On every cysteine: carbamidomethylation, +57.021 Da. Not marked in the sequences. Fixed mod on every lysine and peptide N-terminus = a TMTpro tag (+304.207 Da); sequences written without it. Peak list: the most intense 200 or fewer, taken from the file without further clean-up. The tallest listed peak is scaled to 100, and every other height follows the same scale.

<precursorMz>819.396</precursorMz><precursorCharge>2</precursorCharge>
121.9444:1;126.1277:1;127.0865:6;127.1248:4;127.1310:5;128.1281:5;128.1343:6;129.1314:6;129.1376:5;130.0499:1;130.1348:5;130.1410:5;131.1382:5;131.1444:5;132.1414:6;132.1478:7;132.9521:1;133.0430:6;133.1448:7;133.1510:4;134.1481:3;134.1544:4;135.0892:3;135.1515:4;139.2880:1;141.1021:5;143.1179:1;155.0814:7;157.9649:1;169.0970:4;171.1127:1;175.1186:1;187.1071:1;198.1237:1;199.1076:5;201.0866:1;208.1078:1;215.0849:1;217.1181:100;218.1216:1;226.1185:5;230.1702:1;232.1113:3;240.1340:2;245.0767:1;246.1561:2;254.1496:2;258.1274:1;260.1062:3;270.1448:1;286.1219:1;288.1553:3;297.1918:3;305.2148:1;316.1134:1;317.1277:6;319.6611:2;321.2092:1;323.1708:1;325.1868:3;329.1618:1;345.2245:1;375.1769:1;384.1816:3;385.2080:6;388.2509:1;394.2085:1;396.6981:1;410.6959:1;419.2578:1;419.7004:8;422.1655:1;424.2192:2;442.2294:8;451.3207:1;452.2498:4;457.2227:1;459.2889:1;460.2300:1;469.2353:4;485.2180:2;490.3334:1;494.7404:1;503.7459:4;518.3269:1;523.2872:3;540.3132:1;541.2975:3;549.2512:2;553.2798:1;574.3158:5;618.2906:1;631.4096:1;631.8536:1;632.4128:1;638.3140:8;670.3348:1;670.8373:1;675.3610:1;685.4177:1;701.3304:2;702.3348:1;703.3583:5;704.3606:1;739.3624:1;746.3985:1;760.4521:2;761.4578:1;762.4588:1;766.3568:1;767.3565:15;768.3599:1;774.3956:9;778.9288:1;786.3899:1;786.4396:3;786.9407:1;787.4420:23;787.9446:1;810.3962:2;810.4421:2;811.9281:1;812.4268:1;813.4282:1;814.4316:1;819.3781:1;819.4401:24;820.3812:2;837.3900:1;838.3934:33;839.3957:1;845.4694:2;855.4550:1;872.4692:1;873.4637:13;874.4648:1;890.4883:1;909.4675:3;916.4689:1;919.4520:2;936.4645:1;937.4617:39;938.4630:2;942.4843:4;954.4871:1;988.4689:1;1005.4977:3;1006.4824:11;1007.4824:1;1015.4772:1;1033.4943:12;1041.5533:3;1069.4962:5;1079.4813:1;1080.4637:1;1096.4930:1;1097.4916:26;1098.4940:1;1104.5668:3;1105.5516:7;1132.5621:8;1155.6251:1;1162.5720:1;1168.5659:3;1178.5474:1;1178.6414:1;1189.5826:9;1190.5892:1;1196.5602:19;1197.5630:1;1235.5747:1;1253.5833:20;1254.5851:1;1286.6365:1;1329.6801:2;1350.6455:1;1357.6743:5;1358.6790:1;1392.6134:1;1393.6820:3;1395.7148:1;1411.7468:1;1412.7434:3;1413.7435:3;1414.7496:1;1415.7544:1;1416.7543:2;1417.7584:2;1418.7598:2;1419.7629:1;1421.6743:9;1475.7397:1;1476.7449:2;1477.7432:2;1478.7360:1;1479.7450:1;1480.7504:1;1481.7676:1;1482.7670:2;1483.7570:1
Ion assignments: 217.12 (y2); 288.16 (y3); 385.21 (y4); 442.23 (y5); 541.30 (y6); 701.33 (y7); 452.25 (b1); 523.29 (b2); 638.31 (b3); 767.36 (b4); 838.39 (b5); 937.46 (b6); 1097.49 (b7); 1196.56 (b8); 1253.58 (b9); 1350.65 (b10); 1421.67 (b11); 199.11 (y2-18); 270.14 (y3-18); 424.22 (y5-18); 459.29 (b2-64); 574.32 (b3-64); 703.36 (b4-64); 774.40 (b5-64); 873.46 (b6-64); 919.45 (b6-18); 1033.49 (b7-64); 1079.48 (b7-18); 1132.56 (b8-64); 1178.55 (b8-18); 1189.58 (b9-64); 1235.57 (b9-18); 1286.64 (b10-64); 1357.67 (b11-64); 739.36 (a4); 909.47 (a6); 1069.50 (a7); 1168.57 (a8); 1393.68 (a11); 810.40 (p-18^2+); 127.09 (int. GP-28); 141.10 (int. PA-28); 143.12 (int. AV-28); 155.08 (int. GP); 169.10 (int. PA); 171.11 (int. AV); 201.09 (int. EA); 226.12 (int. GPA); 232.11 (int. VC-28); 245.08 (int. DE); 254.15 (int. VGP); 260.11 (int. VC); 316.11 (int. ADE); 317.13 (int. CVG); 323.17 (int. GPAP); 325.19 (int. VGPA); 133.04 (imm(C(cam))); 305.21 (intact tag); 126.13 (reporter); 127.12 (reporter); 127.13 (reporter); 128.13 (reporter); 128.13 (reporter); 129.13 (reporter); 129.14 (reporter); 130.13 (reporter); 130.14 (reporter); 131.14 (reporter); 131.14 (reporter); 132.14 (reporter); 132.15 (reporter); 133.14 (reporter); 133.15 (reporter); 134.15 (reporter); 134.15 (reporter); 135.15 (reporter); 218.12 (y2 isotope); 702.33 (y7 isotope); 704.36 (b4-64 isotope); 768.36 (b4 isotope); 839.40 (b5 isotope); 874.46 (b6-64 isotope); 938.46 (b6 isotope); 1098.49 (b7 isotope); 1190.59 (b9-64 isotope); 1197.56 (b8 isotope); 1254.59 (b9 isotope); 1358.68 (b11-64 isotope)
Best candidate: M(ox)ADEAVCVGPAPT (firm, 99%)
Monoisotopic mass: 1636.7761 Da
Share of listed intensity explained: 73%
Bonds covered: 11 of 12
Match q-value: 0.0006
Protein: Propionyl-CoA carboxylase alpha chain, mitochondrial (Pcca, Q91ZA3)
Location: 101-113
Measured neutral mass: 1636.777 Da
Specificity: one end was not made by the enzyme
Residues whose order the peaks leave open: P12-T13

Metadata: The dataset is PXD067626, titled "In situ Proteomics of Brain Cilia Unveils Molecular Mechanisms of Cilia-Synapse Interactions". The material is from Mus musculus. Conditions of this sample: extract: streptavidin-enriched biotinylated proteins; fraction: fraction 3. The protease here was trypsin. Fragmentation was carried out by HCD.